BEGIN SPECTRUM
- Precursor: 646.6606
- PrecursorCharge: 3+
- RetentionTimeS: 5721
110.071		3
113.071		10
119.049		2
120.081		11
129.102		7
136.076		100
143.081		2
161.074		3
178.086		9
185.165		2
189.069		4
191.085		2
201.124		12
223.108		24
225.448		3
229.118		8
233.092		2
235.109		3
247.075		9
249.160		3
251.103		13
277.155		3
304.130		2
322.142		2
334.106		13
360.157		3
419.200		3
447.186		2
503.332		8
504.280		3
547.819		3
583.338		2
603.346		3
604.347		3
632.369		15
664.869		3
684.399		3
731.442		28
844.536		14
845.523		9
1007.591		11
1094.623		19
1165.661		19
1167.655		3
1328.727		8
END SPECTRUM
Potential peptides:
1) YSMDLYASYIVESLRK (99%)
Modifications: none; Calculated mass: 1936.9605 Da; Error: -0.2 ppm; Share of listed intensity explained: 81%; Bonds covered: 9 of 15; Taxon: Solanum lycopersicum; Neutral mass: 1936.960 Da; Order taken from the database: Y1-S2, M3-L5, S13-K16
What each peak is: 129.10: y1-H2O, 136.08: imm. Y, 201.12: internal SL, 223.11: a2, 229.12: internal DL, 233.09: b2-H2O, 235.11: internal YA, 247.08: internal MD, 249.16: internal LY-CO, 251.10: b2, 277.16: internal LY, 304.13: internal YAS-H2O, 322.14: internal YAS, 334.11: internal SMD, 360.16: internal MDL, 503.33: y4, 547.82: y9(2+), 583.34: y10(2+), 632.37: y5, 664.87: y11(2+), 731.44: y6, 844.54: y7, 1007.59: y8, 1094.62: y9, 1165.66: y10, 1328.73: y11

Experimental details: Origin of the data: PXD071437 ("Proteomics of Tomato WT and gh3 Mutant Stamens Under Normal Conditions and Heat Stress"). The biological material was derived from Solanum lycopersicum. Experimental condition: strain: Micro-Tom; material: stamens from 10 mm floral buds. Proteins were proteolysed with trypsin. The instrument in this experiment was Q Exactive.